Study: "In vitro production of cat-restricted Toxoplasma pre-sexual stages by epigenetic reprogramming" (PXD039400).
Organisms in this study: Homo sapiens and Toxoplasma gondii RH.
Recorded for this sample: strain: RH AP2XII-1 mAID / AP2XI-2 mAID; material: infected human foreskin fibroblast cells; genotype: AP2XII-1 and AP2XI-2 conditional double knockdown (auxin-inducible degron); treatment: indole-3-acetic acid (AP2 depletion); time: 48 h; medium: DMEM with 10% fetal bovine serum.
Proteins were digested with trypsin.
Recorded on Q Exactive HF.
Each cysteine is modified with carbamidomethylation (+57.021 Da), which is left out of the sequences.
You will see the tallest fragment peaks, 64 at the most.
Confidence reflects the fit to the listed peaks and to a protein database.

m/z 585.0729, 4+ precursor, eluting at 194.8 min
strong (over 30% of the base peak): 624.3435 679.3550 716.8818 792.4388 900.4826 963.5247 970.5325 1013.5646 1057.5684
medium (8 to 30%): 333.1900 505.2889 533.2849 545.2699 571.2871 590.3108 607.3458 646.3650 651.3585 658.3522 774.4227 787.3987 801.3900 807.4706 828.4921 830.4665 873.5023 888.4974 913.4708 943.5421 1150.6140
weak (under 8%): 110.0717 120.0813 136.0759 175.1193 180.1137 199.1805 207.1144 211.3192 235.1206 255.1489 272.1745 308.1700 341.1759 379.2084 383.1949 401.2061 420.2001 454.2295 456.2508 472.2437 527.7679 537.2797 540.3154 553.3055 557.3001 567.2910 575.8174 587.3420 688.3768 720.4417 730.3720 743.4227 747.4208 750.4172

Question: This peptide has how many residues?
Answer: Length: 24 residues.

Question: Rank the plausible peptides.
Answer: GLHAGTAALLGGAPHILELPDGTR (prob. 99%)

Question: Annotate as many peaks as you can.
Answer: {"immonium H": 110.0717, "y1": 175.1193, "int. PH": 235.1206, "b3": 308.1700, "y3": 333.1900, "b4": 379.2084, "int. LPDG": 383.1949, "b6": 537.2797, "y5": 545.2699, "y10^2": 575.8174, "b7-H2O": 590.3108, "y11^2": 624.3435, "a8": 651.3585, "y6": 658.3522, "b8": 679.3550, "y13^2": 688.3768, "y14^2": 716.8818, "b9-H2O": 774.4227, "y7": 787.3987, "b9": 792.4388, "y8": 900.4826, "y9": 1013.5646, "y10": 1150.6140}
Likely also present: ISYSLFTALR (2+), giving y6 720.4417, y7 807.4706, y8 970.5325, y9 1057.5684